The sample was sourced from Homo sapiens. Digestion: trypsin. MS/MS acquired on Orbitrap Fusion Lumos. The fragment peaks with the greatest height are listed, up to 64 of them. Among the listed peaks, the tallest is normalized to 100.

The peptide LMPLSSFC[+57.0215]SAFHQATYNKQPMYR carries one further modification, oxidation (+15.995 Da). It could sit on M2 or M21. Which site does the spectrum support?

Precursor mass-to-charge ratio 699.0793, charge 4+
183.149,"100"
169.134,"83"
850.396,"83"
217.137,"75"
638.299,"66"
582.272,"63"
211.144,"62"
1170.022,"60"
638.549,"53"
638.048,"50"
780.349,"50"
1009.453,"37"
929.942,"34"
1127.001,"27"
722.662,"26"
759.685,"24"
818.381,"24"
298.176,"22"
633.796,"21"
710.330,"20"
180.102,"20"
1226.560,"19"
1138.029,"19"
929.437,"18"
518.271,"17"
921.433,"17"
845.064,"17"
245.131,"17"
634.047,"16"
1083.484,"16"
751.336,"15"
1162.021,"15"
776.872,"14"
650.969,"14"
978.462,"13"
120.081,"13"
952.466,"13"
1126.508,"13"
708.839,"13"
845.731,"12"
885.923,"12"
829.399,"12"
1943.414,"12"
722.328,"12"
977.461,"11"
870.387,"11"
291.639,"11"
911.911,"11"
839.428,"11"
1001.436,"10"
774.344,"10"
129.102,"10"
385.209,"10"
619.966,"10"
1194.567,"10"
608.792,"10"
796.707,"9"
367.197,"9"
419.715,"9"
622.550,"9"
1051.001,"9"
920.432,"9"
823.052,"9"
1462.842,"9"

A fit to y4 at 582.272, y13^2 at 850.396 and y19^2 at 1170.022 is obtained with M21 and not with M2. The peptide is LMPLSSFC[+57.0215]SAFHQATYNKQPM[+15.9949]YR, with the modification on M21.

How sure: firm
Fragment ions: 120.081 [immonium F], 217.137 [a2], 245.131 [b2], 291.639 [y4^2], 298.176 [internal PLS], 385.209 [internal PLSS], 419.715 [y6^2], 518.271 [y4-64], 582.272 [y4], 608.792 [y9^2], 619.966 [y15^3], 638.048 [y21^4], 638.299 [y21^4 M+1], 638.549 [y21^4 M+2], 710.330 [y5], 722.328 [y17^3], 722.662 [y17^3 M+1], 751.336 [y18^3], 776.872 [y12^2], 780.349 [y19^3], 850.396 [y13^2], 885.923 [y14^2], 920.432 [y15-18^2], 929.437 [y15^2], 929.942 [y15^2 M+1], 952.466 [y7], 977.461 [y16-64^2], 1009.453 [y16^2], 1126.508 [y18^2], 1127.001 [y18^2 M+1], 1170.022 [y19^2], 1194.567 [y20-64^2], 1226.560 [y20^2]